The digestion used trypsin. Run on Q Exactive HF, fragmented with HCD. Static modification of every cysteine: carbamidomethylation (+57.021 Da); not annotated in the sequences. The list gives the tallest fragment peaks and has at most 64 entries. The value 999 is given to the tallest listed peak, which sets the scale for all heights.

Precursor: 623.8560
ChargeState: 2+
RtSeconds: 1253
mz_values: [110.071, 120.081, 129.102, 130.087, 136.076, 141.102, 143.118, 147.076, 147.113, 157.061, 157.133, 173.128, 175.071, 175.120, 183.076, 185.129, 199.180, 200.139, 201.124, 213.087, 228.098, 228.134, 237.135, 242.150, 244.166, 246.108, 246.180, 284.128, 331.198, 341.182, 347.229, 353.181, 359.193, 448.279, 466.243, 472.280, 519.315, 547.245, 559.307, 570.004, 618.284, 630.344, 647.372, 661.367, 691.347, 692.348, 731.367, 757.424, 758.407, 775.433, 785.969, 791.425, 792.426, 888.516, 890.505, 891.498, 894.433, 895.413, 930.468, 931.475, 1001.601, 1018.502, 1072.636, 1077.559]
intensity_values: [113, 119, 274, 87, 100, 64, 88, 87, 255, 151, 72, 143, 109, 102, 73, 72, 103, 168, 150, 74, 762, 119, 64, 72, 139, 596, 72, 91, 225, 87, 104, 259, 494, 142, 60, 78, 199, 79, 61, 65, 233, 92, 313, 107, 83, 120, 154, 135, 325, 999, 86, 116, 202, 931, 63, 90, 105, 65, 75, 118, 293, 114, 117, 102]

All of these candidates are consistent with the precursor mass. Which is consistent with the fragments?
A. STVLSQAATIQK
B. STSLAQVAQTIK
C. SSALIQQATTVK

SSALIQQATTVK, candidate C. Totals of matched b and y ions: 2 for A, 2 for B and 14 for C.

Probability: 99%
Peak identities: y(1) 147.113, y(2) 246.180, y(3) 347.229, y(4) 448.279, y(5) 519.315, y(6) 647.372, y(7) 775.433, y(8) 888.516, y(9) 1001.601, y(10) 1072.636, b(2) 175.071, b(3) 246.108, b(4) 359.193, b(5) 472.280, y(1)-H2O 129.102, y(1)-NH3 130.087, y(6)-NH3 630.344, y(7)-H2O 757.424, y(7)-NH3 758.407, b(2)-H2O 157.061, b(3)-H2O 228.098, b(4)-H2O 341.182, a(2) 147.076, a(4) 331.198, int. AL-CO 157.133, int. TV-CO 173.128, int. AL 185.129, int. TV 201.124, int. IQ 242.150